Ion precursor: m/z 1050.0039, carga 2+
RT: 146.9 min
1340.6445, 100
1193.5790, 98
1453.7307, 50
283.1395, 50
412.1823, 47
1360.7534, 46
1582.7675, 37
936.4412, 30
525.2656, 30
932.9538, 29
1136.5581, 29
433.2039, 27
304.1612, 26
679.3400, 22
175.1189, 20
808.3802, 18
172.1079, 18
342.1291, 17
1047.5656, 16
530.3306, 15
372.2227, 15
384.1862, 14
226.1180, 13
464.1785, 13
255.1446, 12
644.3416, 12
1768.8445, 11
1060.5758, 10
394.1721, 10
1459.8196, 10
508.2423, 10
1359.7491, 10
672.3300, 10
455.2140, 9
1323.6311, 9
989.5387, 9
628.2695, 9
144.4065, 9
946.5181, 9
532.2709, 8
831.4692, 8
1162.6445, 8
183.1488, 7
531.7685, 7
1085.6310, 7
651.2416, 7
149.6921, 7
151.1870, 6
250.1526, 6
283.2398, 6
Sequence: FSPGQELFGSLQEFVEER
Conf.: 0.99
PTMs: none
Elemental formula: C95H139N23O31
Theoretical neutral mass: 2098.0007 Da
Error: -3.6 ppm
Share of listed intensity explained: 65%
Protein match: Bifunctional protein GlmU-like (LOC115573760, A0A671WBG5)
Position in protein: 17-34
Protein's organism: Sparus aurata
Peaks accounted for: [(175.1189, "y1"), (283.1395, "int PGQ"), (304.1612, "y2"), (412.1823, "int PGQE"), (433.2039, "y3"), (525.2656, "int PGQEL"), (532.2709, "y4"), (628.2695, "b6-H2O"), (672.3300, "int PGQELF"), (679.3400, "y5"), (808.3802, "y6"), (932.9538, "y16^2+"), (936.4412, "y7"), (1136.5581, "y9"), (1193.5790, "y10"), (1323.6311, "y11-NH3"), (1340.6445, "y11"), (1453.7307, "y12"), (1582.7675, "y13")]

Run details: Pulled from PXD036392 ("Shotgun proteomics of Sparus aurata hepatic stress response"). The specimen is from Sparus aurata. Liver proteins extracted in urea/thiourea/CHAPS, cleaned up, SP3 digestion with Trypsin/LysC; 500 ng peptides on nanoLC (50 cm C18 EASY-Spray) coupled to Q Exactive, positive-mode DDA top-10 HCD, label-free. Experimental condition: material: liver; trial: net handling; time: 45 days. The peptides come from proteins digested with trypsin. Acquired on Q Exactive.